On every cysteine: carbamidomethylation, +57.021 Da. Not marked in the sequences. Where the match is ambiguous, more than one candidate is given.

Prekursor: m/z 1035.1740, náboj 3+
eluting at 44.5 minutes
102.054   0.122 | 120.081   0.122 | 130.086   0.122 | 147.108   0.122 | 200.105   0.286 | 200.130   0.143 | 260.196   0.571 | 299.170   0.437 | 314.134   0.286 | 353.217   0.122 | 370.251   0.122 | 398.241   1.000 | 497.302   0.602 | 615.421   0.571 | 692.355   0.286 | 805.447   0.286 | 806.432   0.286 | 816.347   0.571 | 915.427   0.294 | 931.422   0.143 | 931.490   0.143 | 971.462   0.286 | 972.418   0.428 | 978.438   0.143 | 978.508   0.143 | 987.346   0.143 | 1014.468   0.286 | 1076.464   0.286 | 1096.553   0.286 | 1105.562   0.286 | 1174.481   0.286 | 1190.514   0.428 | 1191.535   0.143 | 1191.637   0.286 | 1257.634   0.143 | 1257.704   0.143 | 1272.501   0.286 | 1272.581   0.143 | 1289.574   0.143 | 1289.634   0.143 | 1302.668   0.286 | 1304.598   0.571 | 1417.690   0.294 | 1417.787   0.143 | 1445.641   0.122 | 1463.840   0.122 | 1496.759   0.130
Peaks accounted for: y2+ (260.196); y5+ (692.355); y12+ (1417.690); b2+ (200.105); b3+ (299.170); b4+ (398.241); b5+ (497.302); y1-NH3+ (130.086); b8-NH3+ (805.447); int. PES (314.134); imm E (102.054); imm F (120.081)
Best candidate: AQVVVPDLFNNDPYNPESGIELMDWLK [0.90]
PTMs: none
Error: -0.2 ppm
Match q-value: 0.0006

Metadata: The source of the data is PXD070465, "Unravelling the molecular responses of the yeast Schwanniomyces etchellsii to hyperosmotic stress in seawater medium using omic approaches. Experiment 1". Peptides were generated by digestion with trypsin. Mass spectrometer used: TripleTOF 6600+.